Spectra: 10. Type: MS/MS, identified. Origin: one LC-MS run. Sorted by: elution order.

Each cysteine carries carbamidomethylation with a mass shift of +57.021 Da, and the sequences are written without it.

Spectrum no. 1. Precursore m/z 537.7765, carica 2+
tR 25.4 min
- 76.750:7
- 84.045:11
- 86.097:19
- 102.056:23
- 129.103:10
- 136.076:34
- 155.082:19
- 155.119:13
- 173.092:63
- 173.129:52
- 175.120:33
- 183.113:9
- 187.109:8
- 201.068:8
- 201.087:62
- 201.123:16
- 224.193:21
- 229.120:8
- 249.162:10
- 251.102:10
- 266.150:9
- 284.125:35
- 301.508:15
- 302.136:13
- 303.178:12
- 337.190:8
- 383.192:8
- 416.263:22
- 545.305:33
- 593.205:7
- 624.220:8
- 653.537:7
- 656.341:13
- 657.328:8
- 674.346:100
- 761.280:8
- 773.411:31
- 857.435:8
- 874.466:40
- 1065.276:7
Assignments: y_1 +R = 175.120, y_2 +Q = 303.178, y_3 +L = 416.263, y_4 +E = 545.305, y_5 +E = 674.346, y_6 +V = 773.411, y_7 +T = 874.466, b_2 +AE = 201.087, b_3 +T = 302.136, y_5-H2O = 656.341, y_5-NH3 = 657.328, y_7-NH3 = 857.435, b_3-H2O = 284.125, b_4-H2O = 383.192, a_2 = 173.092, TV-CO internal = 173.129, TV-H2O internal = 183.113, TV internal = 201.123, VE internal = 229.120, imm E-H2O = 84.045, imm L/I = 86.097, imm E = 102.056
Top hit: AETVEELQR
Confidence: 99%
Monoisotopic mass: 1073.5353 Da
Mass error: +2.9 ppm
Cleavages seen: 7 of 8
Precursor neutral mass: 1073.538 Da

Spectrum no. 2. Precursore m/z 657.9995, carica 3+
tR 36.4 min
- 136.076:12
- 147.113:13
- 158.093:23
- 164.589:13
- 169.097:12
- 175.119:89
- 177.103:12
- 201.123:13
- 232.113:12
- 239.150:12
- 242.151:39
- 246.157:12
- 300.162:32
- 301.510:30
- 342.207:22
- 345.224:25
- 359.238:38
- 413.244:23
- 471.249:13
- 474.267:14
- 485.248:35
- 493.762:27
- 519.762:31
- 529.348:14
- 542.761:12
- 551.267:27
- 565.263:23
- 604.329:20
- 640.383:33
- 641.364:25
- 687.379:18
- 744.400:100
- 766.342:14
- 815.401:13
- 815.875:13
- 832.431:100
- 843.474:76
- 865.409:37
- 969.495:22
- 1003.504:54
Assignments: y_1 +R = 175.119, y_3 +LG = 345.224, y_4 +E = 474.267, y_6 +NV = 687.379, y_7 +G = 744.400, y_8 +V = 843.474, y_9 +C = 1003.504, b_7 = 832.431, b_8 +H = 969.495, b_8(2+) = 485.248, b_9(2+) +C = 565.263, y_1-NH3 = 158.093, b_7-NH3 = 815.401
Top hit: RTFQAIDHCVGNVELGR
Confidence: 99%
Monoisotopic mass: 1970.9745 Da
Mass error: +1.1 ppm
Cleavages seen: 8 of 16
Species: Streptomyces peucetius
Precursor neutral mass: 1970.977 Da

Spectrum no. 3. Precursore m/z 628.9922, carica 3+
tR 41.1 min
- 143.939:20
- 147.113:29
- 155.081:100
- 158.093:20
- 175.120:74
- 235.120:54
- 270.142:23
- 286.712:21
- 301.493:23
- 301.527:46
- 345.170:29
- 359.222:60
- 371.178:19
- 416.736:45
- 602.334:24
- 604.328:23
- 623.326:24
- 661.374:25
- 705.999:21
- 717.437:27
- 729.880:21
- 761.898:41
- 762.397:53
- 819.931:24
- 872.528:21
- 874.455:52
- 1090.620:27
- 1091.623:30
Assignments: y_1 +R = 175.120, y_6 = 717.437, y_6(2+) = 359.222, y_7(2+) +D = 416.736, y_10(2+) +FLD = 604.328, y_13(2+) +SDI = 761.898, y_15(2+) +PQ = 874.455, b_2 +HP = 235.120, y_1-NH3 = 158.093, b_3-H2O = 345.170, precursor-NH3(3+) = 623.326, y_13(2+) iso1 = 762.397
Top hit: HPQSDIFLDDVTVSRR
Confidence: 90%
Monoisotopic mass: 1883.9490 Da
Mass error: +3.1 ppm
Cleavages seen: 7 of 15
Species: Streptomyces peucetius
Precursor neutral mass: 1883.955 Da

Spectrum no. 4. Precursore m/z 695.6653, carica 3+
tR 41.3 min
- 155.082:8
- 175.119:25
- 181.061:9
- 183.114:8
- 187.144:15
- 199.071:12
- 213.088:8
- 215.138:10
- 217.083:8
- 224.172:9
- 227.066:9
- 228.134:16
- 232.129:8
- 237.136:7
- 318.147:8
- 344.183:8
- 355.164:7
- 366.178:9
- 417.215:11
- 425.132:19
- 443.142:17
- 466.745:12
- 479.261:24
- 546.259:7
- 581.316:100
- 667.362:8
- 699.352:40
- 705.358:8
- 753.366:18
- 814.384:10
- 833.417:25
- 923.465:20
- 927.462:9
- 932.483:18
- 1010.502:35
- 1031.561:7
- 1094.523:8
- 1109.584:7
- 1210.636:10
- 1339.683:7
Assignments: y_1 +R = 175.119, y_5 = 581.316, y_7 +GD = 753.366, y_9 +GL = 923.465, y_10 +S = 1010.502, y_11 +V = 1109.584, y_12 +T = 1210.636, y_13 +E = 1339.683, b_2-H2O = 227.066, b_4-H2O = 443.142, a_2 = 217.083, TI-CO internal = 187.144, DP internal = 213.088, TI internal = 215.138, GLG internal = 228.134, TIE internal = 344.183
Top hit: EDDTATIETVSGLGDPATHR
Confidence: 90%
Monoisotopic mass: 2083.9658 Da
Mass error: +4.0 ppm
Cleavages seen: 8 of 19
Precursor neutral mass: 2083.974 Da

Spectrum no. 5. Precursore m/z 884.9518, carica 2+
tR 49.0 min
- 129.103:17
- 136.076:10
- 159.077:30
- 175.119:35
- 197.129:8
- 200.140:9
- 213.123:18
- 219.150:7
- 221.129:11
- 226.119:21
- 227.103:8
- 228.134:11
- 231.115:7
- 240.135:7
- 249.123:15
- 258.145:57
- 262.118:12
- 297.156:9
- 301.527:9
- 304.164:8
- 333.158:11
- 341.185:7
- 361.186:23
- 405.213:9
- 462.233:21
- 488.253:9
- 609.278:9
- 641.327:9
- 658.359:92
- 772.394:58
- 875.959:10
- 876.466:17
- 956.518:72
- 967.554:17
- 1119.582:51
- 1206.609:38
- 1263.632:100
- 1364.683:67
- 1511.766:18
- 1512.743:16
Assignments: y_1 +R = 175.119, y_2 +E = 304.164, y_3 +G = 361.186, y_4 +T = 462.233, y_6 +PV = 658.359, y_7 +N = 772.394, y_9 +AL = 956.518, y_10 +Y = 1119.582, y_11 +S = 1206.609, y_12 +G = 1263.632, y_13 +T = 1364.683, y_14 +F = 1511.766, b_2 +TG = 159.077, b_3 +V = 258.145, b_4 +F = 405.213, y_6-NH3 = 641.327, b_3-H2O = 240.135, b_5-H2O = 488.253, PV internal = 197.129, LN-CO internal = 200.140, FT-CO internal = 221.129, LN internal = 228.134, FT-H2O internal = 231.115, FT internal = 249.123, imm Y = 136.076
Top hit: TGVFTGSYALNPVTGER
Confidence: 99%
Monoisotopic mass: 1767.8792 Da
Mass error: +5.6 ppm
Cleavages seen: 13 of 16
Species: Streptomyces peucetius
Precursor neutral mass: 1767.889 Da

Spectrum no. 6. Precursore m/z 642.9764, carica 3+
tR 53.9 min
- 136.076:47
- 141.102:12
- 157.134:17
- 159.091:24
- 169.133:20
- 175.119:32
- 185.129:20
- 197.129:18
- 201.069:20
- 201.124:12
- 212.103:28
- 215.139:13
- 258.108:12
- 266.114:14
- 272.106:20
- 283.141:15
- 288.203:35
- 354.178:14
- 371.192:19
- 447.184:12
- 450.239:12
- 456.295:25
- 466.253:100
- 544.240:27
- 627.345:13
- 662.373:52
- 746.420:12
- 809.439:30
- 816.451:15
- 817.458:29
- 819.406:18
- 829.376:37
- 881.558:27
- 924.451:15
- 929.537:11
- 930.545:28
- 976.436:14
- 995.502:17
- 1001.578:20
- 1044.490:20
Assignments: y_1 +R = 175.119, y_4 +PHG = 466.253, y_6 +PV = 662.373, y_7 +F = 809.439, y_9 +AD = 995.502, y_15(2+) = 819.406, b_2-H2O = 201.069, b_3-H2O = 272.106, PSFD internal = 447.184, PPSFD internal = 544.240
Top hit: MSAPPSFDVADFPVPHGR
Confidence: 90%
Monoisotopic mass: 1925.9094 Da
Mass error: -1.1 ppm
Cleavages seen: 6 of 17
Species: Streptomyces peucetius
Precursor neutral mass: 1925.907 Da

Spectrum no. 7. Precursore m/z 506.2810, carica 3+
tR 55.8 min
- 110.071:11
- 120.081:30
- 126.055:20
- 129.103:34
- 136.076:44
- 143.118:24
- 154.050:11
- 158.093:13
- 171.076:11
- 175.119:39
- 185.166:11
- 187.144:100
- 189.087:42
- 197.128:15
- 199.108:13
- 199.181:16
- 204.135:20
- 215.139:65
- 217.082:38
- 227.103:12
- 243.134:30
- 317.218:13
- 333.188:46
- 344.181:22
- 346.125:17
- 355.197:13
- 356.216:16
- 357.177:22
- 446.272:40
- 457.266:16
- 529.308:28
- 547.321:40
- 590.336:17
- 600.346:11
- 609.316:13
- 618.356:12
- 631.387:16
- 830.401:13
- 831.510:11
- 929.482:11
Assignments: y_1 +R = 175.119, y_3 +AS = 333.188, y_4 +L = 446.272, y_5 +T = 547.321, y_6 +A = 618.356, b_2 +TI = 215.139, b_3 +E = 344.181, b_4 +L = 457.266, y_1-NH3 = 158.093, y_5-H2O = 529.308, y_6-H2O = 600.346, y_8-H2O = 830.401, b_2-H2O = 197.128, a_2 = 187.144, IE internal = 243.134, IEL internal = 356.216
Top hit: TIELLVDDATLASR
Confidence: 99%
Monoisotopic mass: 1515.8144 Da
Mass error: +4.4 ppm
Cleavages seen: 8 of 13
Species: Streptomyces peucetius
Precursor neutral mass: 1515.821 Da

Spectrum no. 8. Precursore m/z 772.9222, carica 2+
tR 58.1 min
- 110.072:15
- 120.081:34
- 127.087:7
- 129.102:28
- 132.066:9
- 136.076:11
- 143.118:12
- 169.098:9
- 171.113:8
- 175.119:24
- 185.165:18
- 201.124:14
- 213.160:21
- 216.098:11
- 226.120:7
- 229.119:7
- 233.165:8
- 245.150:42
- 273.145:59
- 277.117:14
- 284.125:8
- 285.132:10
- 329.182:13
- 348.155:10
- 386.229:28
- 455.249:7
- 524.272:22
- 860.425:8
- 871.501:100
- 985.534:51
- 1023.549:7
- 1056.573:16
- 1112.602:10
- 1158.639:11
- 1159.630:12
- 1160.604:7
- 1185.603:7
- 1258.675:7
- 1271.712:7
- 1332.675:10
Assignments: y_1 +R = 175.119, y_9 = 985.534, y_10 +A = 1056.573, y_11 +E = 1185.603, y_12 +F = 1332.675, b_2 +VL = 213.160, a_2 = 185.165, FEA internal = 348.155, imm F = 120.081
Top hit: VLFEAPTVAELAER
Confidence: 90%
Monoisotopic mass: 1543.8246 Da
Mass error: +3.4 ppm
Cleavages seen: 5 of 13
Precursor neutral mass: 1543.830 Da

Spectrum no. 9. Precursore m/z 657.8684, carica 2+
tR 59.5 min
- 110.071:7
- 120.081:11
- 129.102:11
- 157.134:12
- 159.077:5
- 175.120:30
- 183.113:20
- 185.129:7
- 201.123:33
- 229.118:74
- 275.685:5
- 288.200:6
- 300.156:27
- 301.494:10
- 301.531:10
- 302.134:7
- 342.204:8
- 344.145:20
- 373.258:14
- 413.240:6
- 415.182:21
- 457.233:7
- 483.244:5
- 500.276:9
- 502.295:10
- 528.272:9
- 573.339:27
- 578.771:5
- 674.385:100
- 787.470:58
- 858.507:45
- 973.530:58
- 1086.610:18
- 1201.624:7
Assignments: y_1 +R = 175.120, y_3 +VV = 373.258, y_4 +E = 502.295, y_5 +A = 573.339, y_6 +T = 674.385, y_7 +I = 787.470, y_8 +A = 858.507, y_9 +D = 973.530, y_10 +L = 1086.610, b_2 +LD = 229.118, b_3 +L = 342.204, b_4 +D = 457.233, b_5 +A = 528.272, a_2 = 201.123, a_5 = 500.276, AI-CO internal = 157.134, AI internal = 185.129, LDA internal = 300.156, TAE internal = 302.134, DLD internal = 344.145, LDAI internal = 413.240, DLDA internal = 415.182
Top hit: LDLDAITAEVVR
Confidence: 99%
Monoisotopic mass: 1313.7191 Da
Mass error: +2.4 ppm
Cleavages seen: 9 of 11
Species: Streptomyces peucetius
Precursor neutral mass: 1313.722 Da

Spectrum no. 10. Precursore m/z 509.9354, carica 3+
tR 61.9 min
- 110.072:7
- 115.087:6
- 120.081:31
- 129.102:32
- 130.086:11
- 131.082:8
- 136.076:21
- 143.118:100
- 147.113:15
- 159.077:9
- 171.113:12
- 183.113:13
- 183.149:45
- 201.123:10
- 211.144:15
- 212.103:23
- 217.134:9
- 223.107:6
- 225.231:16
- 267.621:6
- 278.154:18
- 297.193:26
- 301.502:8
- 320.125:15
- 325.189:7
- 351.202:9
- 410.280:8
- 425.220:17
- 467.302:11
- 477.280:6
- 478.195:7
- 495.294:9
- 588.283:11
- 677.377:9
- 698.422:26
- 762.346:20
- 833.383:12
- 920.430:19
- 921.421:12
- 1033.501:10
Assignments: y_1 +K = 147.113, y_2 +M = 278.154, y_3 +F = 425.220, y_4 +Y = 588.283, y_6 +SS = 762.346, y_7 +A = 833.383, y_8 +S = 920.430, y_9 +L = 1033.501, b_2 +GI = 171.113, b_6 = 495.294, y_1-H2O = 129.102, y_1-NH3 = 130.086, b_6-H2O = 477.280, a_2 = 143.118, SA-CO internal = 131.082, SA internal = 159.077, LS-H2O internal = 183.113, PI-CO internal = 183.149, LS internal = 201.123, PI internal = 211.144, GGP internal = 212.103, IGGP internal = 325.189, imm F = 120.081, imm Y = 136.076
Top hit: GIGGPILSASSYFMK
Confidence: 99%
Monoisotopic mass: 1526.7803 Da
Mass error: +2.7 ppm
Cleavages seen: 9 of 14
Species: Streptomyces peucetius
Precursor neutral mass: 1526.784 Da

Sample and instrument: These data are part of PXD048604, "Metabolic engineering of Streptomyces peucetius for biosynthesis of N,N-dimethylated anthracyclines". The sample is from Streptomyces peucetius subsp. caesius. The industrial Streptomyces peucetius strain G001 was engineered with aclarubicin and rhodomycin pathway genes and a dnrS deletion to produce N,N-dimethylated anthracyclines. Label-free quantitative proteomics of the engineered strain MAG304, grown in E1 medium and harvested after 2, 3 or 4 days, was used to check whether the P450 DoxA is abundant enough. Protease used: trypsin. Peptides were fragmented with HCD and the spectra were recorded on Q Exactive HF.